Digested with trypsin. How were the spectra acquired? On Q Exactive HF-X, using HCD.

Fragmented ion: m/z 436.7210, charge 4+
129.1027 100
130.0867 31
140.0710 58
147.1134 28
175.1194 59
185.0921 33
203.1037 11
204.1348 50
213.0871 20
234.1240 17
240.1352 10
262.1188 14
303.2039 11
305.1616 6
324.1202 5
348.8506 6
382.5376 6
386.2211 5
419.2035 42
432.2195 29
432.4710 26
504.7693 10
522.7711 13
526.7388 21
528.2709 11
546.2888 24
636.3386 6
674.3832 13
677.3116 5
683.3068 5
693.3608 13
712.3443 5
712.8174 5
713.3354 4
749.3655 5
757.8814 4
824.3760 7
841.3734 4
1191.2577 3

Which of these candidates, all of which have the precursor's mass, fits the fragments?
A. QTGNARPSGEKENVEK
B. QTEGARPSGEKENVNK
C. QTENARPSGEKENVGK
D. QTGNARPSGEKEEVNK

Selected: C, QTENARPSGEKENVGK.

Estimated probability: 0.99
Annotation:
y1-18: 129.1027
y1-17: 130.0867
y1: 147.1134
int(PS): 185.0921
y2: 204.1348
b2-17: 213.0871
y3: 303.2039
y10^3: 348.8506
precursor-18^4: 432.2195
precursor-17^4: 432.4710
y10^2: 522.7711
b10-18^2: 526.7388
y5: 546.2888
y12^2: 636.3386
y6: 674.3832
b6-17: 683.3068
y13^2: 693.3608
b13-17^2: 712.8174
y14-17^2: 749.3655
y14^2: 757.8814